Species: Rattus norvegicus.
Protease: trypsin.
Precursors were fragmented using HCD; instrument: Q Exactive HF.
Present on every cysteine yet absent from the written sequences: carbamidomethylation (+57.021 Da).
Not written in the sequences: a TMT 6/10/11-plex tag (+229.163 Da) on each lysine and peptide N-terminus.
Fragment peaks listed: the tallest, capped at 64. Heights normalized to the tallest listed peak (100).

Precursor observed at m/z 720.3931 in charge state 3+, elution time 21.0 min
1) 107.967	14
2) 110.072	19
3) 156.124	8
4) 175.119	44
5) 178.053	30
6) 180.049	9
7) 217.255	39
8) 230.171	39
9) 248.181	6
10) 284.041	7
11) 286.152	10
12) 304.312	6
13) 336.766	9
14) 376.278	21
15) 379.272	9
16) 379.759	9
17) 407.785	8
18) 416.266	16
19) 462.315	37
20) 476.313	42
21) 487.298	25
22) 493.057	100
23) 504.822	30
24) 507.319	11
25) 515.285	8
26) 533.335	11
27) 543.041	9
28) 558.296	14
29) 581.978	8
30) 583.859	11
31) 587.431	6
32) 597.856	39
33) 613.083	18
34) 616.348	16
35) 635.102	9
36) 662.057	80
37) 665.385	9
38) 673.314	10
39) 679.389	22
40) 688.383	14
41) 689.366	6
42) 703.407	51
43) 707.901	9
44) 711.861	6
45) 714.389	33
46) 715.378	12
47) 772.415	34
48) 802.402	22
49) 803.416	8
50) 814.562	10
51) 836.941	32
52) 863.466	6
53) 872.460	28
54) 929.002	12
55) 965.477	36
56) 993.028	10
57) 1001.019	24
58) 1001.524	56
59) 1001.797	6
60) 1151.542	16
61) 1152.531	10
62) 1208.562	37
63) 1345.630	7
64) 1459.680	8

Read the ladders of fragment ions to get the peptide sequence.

Given a precursor m/z of 720.3931 and a charge of 3+, the neutral mass equals 2158.157 Da.

Reading the y ions from the C-terminus, with water plus a proton (19.018) as the start:
y1 175.119: +156.101 = R
y3 416.266: +241.147 = tentatively L/I + Q, order unknown
y4 487.298: +71.032 = A
y5 616.348: +129.050 = E
y7 802.402: +186.054 = tentatively A + D, or E + G, order unknown
y8 965.477: +163.075 = Y
y? 1151.542: +186.065 = tentatively W, or A + D, or E + G, order unknown
y? 1208.562: +57.020 = G
y? 1345.630: +137.068 = H
y? 1459.680: +114.050 = maybe N, or G + G
MH+ exceeds the last y ion by 699.48, corresponding to a gap, not read here

b series read N-terminus first; origin at a proton (1.007):
b1 587.431: +586.424 = K(+229.16) with the terminal +229.16
b? 814.562: +227.131 = tentatively A + R, or L/I + N, or Q + V, order unknown

Joining the ladders at b 587.431 and y 1459.680: 113.06 = L/I

So far the sequence reads KL[gap 114.050]HG[gap 186.065]Y[gap 186.054]EA[gap 241.147]R, with masses in place of the unread parts. Leu and Ile weigh the same, so both are written L.

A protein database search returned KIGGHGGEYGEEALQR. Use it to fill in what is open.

- GG: calculated 114.043, observed 114.050
- GE: calculated 186.064, observed 186.065
- GE: calculated 186.064, observed 186.054
- LQ: calculated 241.143, observed 241.147
Peptide mass: 2158.154 Da (calculated).

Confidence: 0.99
Assigned peaks:
110.072  imm. H
175.119  y1
230.171  tag ion
286.152  y2-NH3
379.272  b3++
407.785  b4++
416.266  y3
476.313  b5++
487.298  y4
504.822  b6++
533.335  b7++
587.431  b1
597.856  b8++
616.348  y5
673.314  y12++
679.389  b9++
707.901  b10++
714.389  p-H2O+++
772.415  b11++
802.402  y7
814.562  b4
836.941  b12++
863.466  b13-H2O++
872.460  b13++
929.002  b14++
965.477  y8
993.028  b15++
1151.542  y10
1208.562  y11
1345.630  y12
1459.680  y14